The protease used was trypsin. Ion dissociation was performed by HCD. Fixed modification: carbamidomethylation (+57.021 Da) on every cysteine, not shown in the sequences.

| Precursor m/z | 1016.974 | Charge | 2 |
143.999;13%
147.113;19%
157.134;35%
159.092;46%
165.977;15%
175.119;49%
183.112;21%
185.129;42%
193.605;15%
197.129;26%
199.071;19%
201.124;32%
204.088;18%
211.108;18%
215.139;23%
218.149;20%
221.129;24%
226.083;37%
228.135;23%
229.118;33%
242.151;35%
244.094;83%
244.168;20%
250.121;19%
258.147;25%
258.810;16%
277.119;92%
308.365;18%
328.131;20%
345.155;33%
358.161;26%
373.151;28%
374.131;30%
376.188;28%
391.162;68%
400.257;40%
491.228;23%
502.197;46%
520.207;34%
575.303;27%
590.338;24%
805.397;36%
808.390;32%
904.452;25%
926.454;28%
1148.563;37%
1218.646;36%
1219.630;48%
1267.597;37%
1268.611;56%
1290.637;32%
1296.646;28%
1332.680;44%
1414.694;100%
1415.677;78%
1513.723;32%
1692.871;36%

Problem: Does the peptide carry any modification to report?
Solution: No reportable modification.

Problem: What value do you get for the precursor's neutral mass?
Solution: In daltons, 2031.933, from (m/z − 1.00728) × 2.

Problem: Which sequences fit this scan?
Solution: ENFEVFDFSLTEEDIAK [99%]

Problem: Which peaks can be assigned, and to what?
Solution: [(147.11, "y1"), (218.15, "y2"), (575.30, "y5"), (805.40, "y7"), (1267.60, "y11"), (1414.69, "y12"), (1513.72, "y13"), (244.09, "b2"), (391.16, "b3"), (520.21, "b4"), (201.12, "y2-NH3"), (226.08, "b2-H2O"), (373.15, "b3-H2O"), (374.13, "b3-NH3"), (502.20, "b4-H2O"), (358.16, "int(EDI)"), (376.19, "int(FEV)"), (1268.61, "y11+i")]

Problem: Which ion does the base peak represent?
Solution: That peak, m/z 1414.694, is y12: the last 12 residues (FDFSLTEEDIAK), charge 1+.

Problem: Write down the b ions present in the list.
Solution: b2, b3 and b4.